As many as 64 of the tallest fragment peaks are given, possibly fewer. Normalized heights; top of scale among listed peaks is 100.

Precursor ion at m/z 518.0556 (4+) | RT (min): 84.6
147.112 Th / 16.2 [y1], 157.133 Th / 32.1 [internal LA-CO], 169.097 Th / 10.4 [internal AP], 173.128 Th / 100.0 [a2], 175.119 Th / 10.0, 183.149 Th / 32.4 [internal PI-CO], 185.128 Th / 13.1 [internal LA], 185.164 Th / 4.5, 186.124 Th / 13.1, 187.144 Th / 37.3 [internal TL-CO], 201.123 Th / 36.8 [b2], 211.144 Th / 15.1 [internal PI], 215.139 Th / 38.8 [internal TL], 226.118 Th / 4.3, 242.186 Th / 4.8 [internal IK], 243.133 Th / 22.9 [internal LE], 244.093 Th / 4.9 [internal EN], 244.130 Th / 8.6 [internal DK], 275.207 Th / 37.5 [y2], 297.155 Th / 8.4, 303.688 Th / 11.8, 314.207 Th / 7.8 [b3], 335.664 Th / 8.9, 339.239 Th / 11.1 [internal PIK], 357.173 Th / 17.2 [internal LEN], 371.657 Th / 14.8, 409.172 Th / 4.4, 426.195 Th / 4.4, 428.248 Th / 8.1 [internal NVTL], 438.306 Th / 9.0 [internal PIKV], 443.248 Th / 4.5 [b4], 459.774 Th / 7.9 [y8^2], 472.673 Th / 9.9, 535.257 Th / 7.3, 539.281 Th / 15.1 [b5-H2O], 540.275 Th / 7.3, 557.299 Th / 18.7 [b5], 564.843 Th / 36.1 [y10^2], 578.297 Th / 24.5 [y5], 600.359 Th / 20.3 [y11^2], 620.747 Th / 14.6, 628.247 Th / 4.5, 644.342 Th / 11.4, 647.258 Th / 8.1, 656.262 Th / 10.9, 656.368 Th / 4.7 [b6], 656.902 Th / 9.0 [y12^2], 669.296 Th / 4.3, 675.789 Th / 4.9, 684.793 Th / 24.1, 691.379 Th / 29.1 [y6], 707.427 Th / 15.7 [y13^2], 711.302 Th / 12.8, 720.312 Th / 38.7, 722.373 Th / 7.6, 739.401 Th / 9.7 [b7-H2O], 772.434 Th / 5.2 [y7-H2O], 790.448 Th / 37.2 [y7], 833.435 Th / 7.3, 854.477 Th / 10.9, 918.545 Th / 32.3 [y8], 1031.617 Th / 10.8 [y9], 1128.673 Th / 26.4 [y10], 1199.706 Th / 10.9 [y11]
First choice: TVLENVTLAPIKVLGMDKK (confidence 0.99)
Modified residues: none
Molecular formula: C93H165N23O27S
Precursor error: -1.6 ppm
Matched intensity: 74%
Bonds covered: 15 of 18
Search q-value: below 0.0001

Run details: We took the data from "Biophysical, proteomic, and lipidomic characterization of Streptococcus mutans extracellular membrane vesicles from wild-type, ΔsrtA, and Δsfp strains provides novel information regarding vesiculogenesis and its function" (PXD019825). The sample was taken from Streptococcus mutans serotype C. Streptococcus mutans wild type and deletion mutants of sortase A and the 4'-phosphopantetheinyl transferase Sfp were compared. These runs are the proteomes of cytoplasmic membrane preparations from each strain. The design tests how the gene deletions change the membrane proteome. Conditions of this sample: material: cytoplasmic membrane; medium: Terleckyj defined medium; genotype: wild type. The proteins were cleaved with trypsin. Run on Q Exactive HF.